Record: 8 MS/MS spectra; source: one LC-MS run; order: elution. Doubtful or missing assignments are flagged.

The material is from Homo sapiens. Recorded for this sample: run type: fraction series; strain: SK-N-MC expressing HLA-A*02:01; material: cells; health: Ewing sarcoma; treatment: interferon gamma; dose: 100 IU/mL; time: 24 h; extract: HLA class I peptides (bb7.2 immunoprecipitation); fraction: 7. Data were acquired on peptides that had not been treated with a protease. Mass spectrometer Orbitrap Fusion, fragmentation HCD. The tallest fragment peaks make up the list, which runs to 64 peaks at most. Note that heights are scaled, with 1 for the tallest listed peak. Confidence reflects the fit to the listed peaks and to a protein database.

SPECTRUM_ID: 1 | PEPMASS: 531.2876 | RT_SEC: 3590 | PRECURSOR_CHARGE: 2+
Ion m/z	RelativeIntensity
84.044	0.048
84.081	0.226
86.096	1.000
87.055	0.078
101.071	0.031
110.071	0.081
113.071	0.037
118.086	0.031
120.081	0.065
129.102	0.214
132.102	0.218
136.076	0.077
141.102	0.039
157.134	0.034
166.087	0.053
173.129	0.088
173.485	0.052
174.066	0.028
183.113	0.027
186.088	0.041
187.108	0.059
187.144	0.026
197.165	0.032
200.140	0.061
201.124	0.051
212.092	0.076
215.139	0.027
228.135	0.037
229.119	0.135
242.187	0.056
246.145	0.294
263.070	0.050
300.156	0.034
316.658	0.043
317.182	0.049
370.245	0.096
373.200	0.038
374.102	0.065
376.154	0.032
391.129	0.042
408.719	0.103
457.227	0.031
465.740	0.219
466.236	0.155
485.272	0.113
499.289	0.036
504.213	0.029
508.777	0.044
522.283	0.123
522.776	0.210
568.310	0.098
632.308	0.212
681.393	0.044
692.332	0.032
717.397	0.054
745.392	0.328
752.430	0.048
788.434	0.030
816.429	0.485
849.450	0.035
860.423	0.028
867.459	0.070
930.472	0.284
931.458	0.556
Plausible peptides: {"KLQDM(ox)LANL": "high"}
Modifications: oxidation on M5
Intensity explained: 70%
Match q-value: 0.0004
Protein's organism: Homo sapiens
Order taken from the database: K1-L2
Peak labels: y1 +L 132.102, y2 +N 246.145, y3 +A 317.182, y6 +DM(ox)L 692.332, b2 +KL 242.187, b3 +Q 370.245, b4 +D 485.272, b5 +M(ox) 632.308, b5^2+ 316.658, b6 +L 745.392, b6^2+ 373.200, b7 +A 816.429, b7^2+ 408.719, b8 +N 930.472, b8^2+ 465.740, y2-H2O 228.135, y2-NH3 229.119, y3-NH3 300.156, b5-CH4SO 568.310, b6-CH4SO 681.393, b7-CH4SO 752.430, b8-NH3^2+ 457.227, a6 717.397, a7 788.434, precursor-CH4SO^2+ 499.289, precursor-H2O^2+ 522.283, precursor-NH3^2+ 522.776, internal-AN 186.088, internal-DM(ox) 263.070, internal-DM(ox)L 376.154, internal-QDM(ox) 391.129, internal-LQDM(ox) 504.213, immonium Q-NH3 84.044, immonium K-NH3 84.081, immonium L/I 86.096, immonium N 87.055, immonium Q 101.071

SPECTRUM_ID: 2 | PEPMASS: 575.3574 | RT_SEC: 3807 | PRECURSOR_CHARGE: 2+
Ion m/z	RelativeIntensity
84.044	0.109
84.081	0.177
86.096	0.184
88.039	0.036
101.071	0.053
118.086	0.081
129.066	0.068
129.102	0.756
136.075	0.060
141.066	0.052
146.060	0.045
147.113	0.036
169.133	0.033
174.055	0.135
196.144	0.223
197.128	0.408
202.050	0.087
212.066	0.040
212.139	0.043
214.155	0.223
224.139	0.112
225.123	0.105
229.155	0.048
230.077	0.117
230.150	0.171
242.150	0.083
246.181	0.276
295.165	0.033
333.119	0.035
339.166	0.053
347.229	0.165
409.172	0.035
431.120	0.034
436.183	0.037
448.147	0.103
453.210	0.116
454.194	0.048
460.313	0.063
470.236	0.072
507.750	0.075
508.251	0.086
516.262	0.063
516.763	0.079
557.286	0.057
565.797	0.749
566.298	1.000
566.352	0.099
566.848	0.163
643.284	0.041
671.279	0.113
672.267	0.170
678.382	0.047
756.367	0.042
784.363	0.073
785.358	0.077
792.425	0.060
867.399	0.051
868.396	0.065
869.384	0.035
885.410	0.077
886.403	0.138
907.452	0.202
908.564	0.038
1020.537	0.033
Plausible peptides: {"QLLLKKMYL": "low"}
Peak labels: y2 +YL 295.165, y7 908.564, b2 +QL 242.150, b2-H2O 224.139, b2-NH3 225.123, a1 101.071, a2 214.155, precursor-H2O^2+ 566.352, precursor-NH3^2+ 566.848, immonium Q-NH3 84.044, immonium K-NH3 84.081, immonium L/I 86.096, immonium Y 136.075

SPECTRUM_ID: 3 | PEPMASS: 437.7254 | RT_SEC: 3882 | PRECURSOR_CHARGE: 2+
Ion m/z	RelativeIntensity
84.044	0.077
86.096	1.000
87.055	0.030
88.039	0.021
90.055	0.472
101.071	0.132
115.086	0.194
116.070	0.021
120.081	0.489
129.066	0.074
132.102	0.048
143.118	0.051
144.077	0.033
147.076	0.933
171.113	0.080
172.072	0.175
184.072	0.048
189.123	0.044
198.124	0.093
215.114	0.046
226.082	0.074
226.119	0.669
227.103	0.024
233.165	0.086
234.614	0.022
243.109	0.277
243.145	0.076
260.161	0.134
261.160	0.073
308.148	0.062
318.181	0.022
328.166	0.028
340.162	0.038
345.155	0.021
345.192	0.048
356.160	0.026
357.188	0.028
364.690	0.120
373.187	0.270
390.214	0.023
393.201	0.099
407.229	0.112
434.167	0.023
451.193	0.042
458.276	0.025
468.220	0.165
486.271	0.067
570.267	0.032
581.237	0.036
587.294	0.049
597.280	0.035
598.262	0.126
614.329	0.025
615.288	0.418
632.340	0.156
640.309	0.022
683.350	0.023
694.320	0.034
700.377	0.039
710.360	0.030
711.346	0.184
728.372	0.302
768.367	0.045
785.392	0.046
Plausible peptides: {"NGAPQFLGA": "high"}
Modifications: none
Intensity explained: 86%
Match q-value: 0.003
Protein's organism: Homo sapiens
Order taken from the database: N1-G2
Peak labels: y1 +A 90.055, y2 +G 147.076, y3 +L 260.161, y4 +F 407.229, y6 +PQ 632.340, b2 +NG 172.072, b3 +A 243.109, b4 +P 340.162, b5 +Q 468.220, b6 +F 615.288, b7 +L 728.372, b8 +G 785.392, y2-H2O 129.066, b3-NH3 226.082, b5-NH3 451.193, b6-H2O 597.280, b6-NH3 598.262, b7-H2O 710.360, b7-NH3 711.346, b8-NH3 768.367, a1 87.055, a2 144.077, a3 215.114, a6 587.294, a7 700.377, internal-LG-CO 143.118, internal-LG 171.113, internal-PQ-CO 198.124, internal-PQ 226.119, internal-FL-CO 233.165, internal-FL 261.160, internal-FLG 318.181, internal-PQF 373.187, internal-PQFL 486.271, immonium Q-NH3 84.044, immonium L/I 86.096, immonium Q 101.071, immonium F 120.081

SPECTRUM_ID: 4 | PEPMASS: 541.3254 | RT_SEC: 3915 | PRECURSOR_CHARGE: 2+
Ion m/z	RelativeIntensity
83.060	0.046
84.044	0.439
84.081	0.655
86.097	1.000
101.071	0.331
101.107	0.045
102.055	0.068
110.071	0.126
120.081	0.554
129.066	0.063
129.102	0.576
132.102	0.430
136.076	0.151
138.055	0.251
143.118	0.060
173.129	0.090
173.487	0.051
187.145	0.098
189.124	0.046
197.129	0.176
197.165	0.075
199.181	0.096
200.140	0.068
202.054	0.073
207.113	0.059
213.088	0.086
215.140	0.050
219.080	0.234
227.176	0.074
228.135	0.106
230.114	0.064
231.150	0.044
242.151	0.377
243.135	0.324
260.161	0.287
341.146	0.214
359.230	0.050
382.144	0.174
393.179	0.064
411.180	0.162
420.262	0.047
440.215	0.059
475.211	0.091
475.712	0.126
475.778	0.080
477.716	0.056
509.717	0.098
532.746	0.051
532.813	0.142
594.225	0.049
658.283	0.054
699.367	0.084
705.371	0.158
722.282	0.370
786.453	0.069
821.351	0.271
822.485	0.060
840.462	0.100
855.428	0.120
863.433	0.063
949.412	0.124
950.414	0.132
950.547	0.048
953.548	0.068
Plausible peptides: {"KLAKFSFQI": "high"}
Modifications: none
Intensity explained: 47%
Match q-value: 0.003
Protein's organism: Homo sapiens
Order taken from the database: A3-F7
Peak labels: y1 +I 132.102, y2 +Q 260.161, y7 840.462, y8 +L 953.548, b7 822.485, b8 +Q 950.547, b8^2+ 475.778, y2-H2O 242.151, y2-NH3 243.135, a1 101.107, precursor-NH3^2+ 532.813, immonium Q-NH3 84.044, immonium K-NH3 84.081, immonium L/I 86.097, immonium Q 101.071, immonium F 120.081
Probably co-isolated: AM(ox)YPDQVQL (2+), giving b2 219.080, y3 359.230, b3 382.144, b5 594.225, y6 699.367, b6 722.282, b7 821.351, b8 949.412

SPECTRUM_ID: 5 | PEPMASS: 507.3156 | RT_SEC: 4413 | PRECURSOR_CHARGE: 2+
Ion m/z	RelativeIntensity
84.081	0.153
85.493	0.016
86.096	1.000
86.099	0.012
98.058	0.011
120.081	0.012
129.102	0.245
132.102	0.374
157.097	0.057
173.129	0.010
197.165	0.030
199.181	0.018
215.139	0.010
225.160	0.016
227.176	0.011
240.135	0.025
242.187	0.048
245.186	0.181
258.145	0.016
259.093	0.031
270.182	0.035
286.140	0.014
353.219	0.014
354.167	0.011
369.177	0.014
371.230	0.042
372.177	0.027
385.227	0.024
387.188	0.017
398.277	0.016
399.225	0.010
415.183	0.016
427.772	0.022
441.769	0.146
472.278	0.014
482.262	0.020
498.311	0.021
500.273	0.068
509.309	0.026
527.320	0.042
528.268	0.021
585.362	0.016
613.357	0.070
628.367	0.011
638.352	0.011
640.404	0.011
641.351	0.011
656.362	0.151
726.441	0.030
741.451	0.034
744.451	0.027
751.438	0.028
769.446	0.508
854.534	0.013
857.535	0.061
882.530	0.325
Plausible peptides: {"GVLKEEILL": "high"}
Modifications: none
Intensity explained: 91%
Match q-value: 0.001
Protein's organism: Homo sapiens
Order taken from the database: G1-V2
Peak labels: y1 +L 132.102, y2 +L 245.186, y6 744.451, y7 +L 857.535, b2 +GV 157.097, b3 +L 270.182, b4 +K 398.277, b5 +E 527.320, b6 +E 656.362, b7 +I 769.446, b7^2+ 385.227, b8 +L 882.530, b8^2+ 441.769, y2-H2O 227.176, y6-H2O 726.441, b5-H2O 509.309, b6-H2O 638.352, b7-H2O 751.438, a2 129.102, a3 242.187, a6 628.367, a7 741.451, a8 854.534, precursor-H2O^2+ 498.311, internal-KE-H2O 240.135, internal-KE 258.145, internal-EE 259.093, internal-LKE-H2O 353.219, internal-EEI-H2O 354.167, internal-KEE-H2O 369.177, internal-LKE 371.230, internal-EEI 372.177, internal-KEE 387.188, internal-LKEE 500.273, immonium K-NH3 84.081, immonium L/I 86.096

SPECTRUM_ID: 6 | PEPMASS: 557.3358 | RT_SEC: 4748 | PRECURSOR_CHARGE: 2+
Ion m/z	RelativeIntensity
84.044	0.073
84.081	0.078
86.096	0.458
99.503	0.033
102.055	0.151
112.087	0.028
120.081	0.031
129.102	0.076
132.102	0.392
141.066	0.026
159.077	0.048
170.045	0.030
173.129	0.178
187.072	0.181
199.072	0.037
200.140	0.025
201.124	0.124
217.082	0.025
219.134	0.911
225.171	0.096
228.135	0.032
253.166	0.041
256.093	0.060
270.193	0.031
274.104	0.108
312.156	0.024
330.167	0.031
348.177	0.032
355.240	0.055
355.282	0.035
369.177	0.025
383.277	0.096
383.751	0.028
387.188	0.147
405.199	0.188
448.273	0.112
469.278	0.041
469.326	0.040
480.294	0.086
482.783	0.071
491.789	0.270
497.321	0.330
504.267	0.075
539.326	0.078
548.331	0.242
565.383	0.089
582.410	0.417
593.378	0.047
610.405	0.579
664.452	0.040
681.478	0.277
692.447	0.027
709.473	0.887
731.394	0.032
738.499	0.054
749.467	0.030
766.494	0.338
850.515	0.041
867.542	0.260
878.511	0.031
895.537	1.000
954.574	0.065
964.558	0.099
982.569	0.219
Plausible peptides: {"RLINLVGESL": "high"}
Modifications: none
Intensity explained: 91%
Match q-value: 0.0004
Protein's organism: Homo sapiens
Order taken from the database: R1-L2
Peak labels: y1 +L 132.102, y2 +S 219.134, y3 +E 348.177, y4 +G 405.199, y5 +V 504.267, y7 +NL 731.394, b2 +RL 270.193, b3 +I 383.277, b4 +N 497.321, b5 +L 610.405, b6 +V 709.473, b6^2+ 355.240, b7 +G 766.494, b7^2+ 383.751, b8 +E 895.537, b8^2+ 448.273, b9 +S 982.569, b9^2+ 491.789, y2-H2O 201.124, y3-H2O 330.167, y4-H2O 387.188, b2-NH3 253.166, b4-NH3 480.294, b5-NH3 593.378, b6-NH3 692.447, b7-NH3 749.467, b8-NH3 878.511, b9-H2O 964.558, b9-H2O^2+ 482.783, a3 355.282, a4 469.326, a5 582.410, a6 681.478, a7 738.499, a8 867.542, a9 954.574, precursor-H2O^2+ 548.331, internal-GE-CO 159.077, internal-GE 187.072, internal-ES-H2O 199.072, internal-IN-CO 200.140, internal-ES 217.082, internal-IN 228.135, internal-GES-H2O 256.093, internal-GES 274.104, immonium E-H2O 84.044, immonium L/I 86.096, immonium E 102.055, immonium R-NH3 112.087

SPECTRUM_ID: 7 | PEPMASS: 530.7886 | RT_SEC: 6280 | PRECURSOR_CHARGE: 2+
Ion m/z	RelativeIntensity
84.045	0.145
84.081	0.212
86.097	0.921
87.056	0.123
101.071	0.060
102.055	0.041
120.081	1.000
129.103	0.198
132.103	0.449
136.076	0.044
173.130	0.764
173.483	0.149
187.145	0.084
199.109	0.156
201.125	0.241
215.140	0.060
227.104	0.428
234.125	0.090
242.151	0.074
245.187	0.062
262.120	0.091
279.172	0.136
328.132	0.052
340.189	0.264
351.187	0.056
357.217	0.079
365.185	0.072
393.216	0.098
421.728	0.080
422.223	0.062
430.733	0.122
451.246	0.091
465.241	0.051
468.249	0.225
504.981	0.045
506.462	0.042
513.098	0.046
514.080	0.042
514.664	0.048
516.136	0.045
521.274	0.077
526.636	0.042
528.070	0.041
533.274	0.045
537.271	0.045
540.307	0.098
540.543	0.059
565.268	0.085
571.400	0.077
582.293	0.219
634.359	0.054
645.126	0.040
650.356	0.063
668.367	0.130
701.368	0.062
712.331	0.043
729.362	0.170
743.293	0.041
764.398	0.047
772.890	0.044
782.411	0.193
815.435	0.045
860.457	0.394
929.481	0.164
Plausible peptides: {"SLPELQNFL": "medium", "SIPELQNFL": "very low"}
Peak labels (first sequence): y1 +L 132.103, y2 +F 279.172, y3 +N 393.216, y4 +Q 521.274, y5 +L 634.359, y7 +PE 860.457, b2 +SL 201.125, b5 +PEL 540.307, b6 +Q 668.367, b7 +N 782.411, b8 +F 929.481, b6-H2O 650.356, b7-H2O 764.398, a2 173.130, internal-PE-CO 199.109, internal-PE 227.104, internal-NF-CO 234.125, internal-LQ 242.151, internal-NF 262.120, internal-LPE 340.189, internal-PELQ 468.249, internal-PELQN 582.293, internal-PELQNF 729.362, immonium E-H2O 84.045, immonium L/I 86.097, immonium N 87.056, immonium Q 101.071, immonium E 102.055, immonium F 120.081

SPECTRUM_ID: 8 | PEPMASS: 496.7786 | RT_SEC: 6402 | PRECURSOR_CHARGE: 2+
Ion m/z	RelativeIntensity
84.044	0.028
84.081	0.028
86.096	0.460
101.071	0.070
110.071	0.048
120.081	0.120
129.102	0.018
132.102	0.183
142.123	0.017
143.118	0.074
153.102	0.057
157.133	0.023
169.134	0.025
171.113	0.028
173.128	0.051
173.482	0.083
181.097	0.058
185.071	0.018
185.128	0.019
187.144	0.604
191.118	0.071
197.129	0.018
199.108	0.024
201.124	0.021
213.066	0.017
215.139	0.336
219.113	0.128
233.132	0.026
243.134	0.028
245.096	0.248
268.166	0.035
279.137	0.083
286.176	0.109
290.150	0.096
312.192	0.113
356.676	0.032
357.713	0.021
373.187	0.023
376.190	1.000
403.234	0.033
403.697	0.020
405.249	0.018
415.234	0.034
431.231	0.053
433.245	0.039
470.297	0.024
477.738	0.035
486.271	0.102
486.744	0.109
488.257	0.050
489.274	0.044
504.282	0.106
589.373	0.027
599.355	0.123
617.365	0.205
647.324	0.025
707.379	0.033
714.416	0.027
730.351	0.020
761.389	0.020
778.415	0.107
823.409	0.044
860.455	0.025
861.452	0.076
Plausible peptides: {"TLAFAIPM(ox)I": "high"}
Modifications: oxidation on M8
Intensity explained: 79%
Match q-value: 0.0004
Protein's organism: Homo sapiens
Order taken from the database: T1-L2
Peak labels: y1 +I 132.102, y2 +M(ox) 279.137, y3 +P 376.190, y4 +I 489.274, y6 +FA 707.379, y7 +A 778.415, b2 +TL 215.139, b3 +A 286.176, b4 +F 433.245, b5 +A 504.282, b6 +I 617.365, b7 +P 714.416, b8 +M(ox) 861.452, y3-CH4SO 312.192, b2-H2O 197.129, b3-H2O 268.166, b4-H2O 415.234, b5-H2O 486.271, b6-H2O 599.355, a2 187.144, a4 405.249, a6 589.373, internal-LA-CO 157.133, internal-LA 185.128, internal-AF-CO 191.118, internal-AF 219.113, internal-PM(ox) 245.096, internal-AFA 290.150, internal-LAFA 403.234, immonium L/I 86.096, immonium F 120.081